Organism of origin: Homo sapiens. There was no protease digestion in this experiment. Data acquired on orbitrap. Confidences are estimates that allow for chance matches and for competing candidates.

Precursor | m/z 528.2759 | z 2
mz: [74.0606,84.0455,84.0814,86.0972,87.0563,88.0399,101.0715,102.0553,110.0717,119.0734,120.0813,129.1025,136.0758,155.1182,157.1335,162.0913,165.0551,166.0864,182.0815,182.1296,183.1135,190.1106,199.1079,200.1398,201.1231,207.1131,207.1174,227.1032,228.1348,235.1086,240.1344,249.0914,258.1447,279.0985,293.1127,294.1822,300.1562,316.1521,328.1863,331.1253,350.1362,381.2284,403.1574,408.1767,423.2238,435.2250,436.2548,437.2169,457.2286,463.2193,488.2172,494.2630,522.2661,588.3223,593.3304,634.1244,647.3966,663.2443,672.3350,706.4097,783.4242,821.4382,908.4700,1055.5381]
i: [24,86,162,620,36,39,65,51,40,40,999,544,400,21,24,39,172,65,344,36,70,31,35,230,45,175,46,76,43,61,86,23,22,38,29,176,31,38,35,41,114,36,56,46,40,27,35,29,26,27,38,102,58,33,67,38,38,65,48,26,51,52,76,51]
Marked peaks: y1 +F (166.0864), y2 +K (294.1822), y3 +E (423.2238), y4 +A (494.2630), y5 +V (593.3304), y6 +L (706.4097), y7 +D (821.4382), y8 +S (908.4700), b2 +FS (235.1086), b3 +D (350.1362), b4 +L (463.2193), b8-NH3++ (437.2169), a2 (207.1131), a4 (435.2250), prec (1055.5381), EK-H2O internal (240.1344), EK internal (258.1447), VAE internal (300.1562), SDL internal (316.1521), DLV internal (328.1863), imm. E-H2O (84.0455), imm. K-NH3 (84.0814), imm. L/I (86.0972), imm. D (88.0399), imm. E (102.0553), imm. F (120.0813)
Suggested sequence: FSDLVAEKF
Match probability: 99%
Calculated mass: 1054.5335 Da; Share of listed intensity explained: 52%; Bond coverage: 8 of 8; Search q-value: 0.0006; Organism: Homo sapiens